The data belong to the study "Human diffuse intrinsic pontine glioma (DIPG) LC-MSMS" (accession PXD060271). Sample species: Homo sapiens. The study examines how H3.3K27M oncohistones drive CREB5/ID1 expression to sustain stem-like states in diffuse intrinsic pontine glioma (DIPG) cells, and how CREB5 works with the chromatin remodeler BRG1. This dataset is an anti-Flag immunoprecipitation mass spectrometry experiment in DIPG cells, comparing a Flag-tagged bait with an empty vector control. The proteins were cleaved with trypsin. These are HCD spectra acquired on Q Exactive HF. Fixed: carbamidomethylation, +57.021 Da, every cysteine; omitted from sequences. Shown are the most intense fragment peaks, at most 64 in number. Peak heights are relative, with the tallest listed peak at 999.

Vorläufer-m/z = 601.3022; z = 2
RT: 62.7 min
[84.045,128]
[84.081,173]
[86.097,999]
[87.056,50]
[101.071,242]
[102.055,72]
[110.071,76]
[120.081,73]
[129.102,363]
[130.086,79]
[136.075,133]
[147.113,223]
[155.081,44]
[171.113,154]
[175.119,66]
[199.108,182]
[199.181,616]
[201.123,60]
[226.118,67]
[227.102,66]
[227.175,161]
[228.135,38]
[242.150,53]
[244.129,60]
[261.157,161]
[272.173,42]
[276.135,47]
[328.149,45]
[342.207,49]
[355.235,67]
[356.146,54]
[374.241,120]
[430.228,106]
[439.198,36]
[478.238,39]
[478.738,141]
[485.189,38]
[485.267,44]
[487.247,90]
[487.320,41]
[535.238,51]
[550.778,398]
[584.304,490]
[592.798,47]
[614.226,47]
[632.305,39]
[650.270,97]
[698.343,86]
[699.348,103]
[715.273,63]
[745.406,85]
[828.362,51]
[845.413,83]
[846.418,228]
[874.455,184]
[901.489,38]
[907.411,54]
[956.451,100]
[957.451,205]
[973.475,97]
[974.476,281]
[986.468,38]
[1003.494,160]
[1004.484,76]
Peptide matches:
1) TPEEEEILNK | very strong
Calculated mass: 1200.5874 Da | Bond coverage: 8 of 9 | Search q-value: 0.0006 | Measured neutral mass: 1200.590 Da | Specificity: one end was not made by the enzyme | Residues whose order the peaks leave open: none
Peak identities: 84.05 imm(E-H2O), 84.08 imm(K-NH3), 86.10 imm(L/I), 87.06 imm(N), 102.06 imm(E), 129.10 y(1)-H2O, 130.09 y(1)-NH3, 147.11 y(1), 171.11 a(2), 199.11 b(2), 244.13 y(2)-NH3, 261.16 y(2), 328.15 b(3), 356.15 internal PEE, 374.24 y(3), 485.19 internal PEEE, 487.32 y(4), 550.78 y(9)++, 592.80 prec-NH3++, 614.23 internal PEEEE, 715.27 b(6), 745.41 y(6), 828.36 b(7), 874.46 y(7), 986.47 y(8)-NH3, 1003.49 y(8)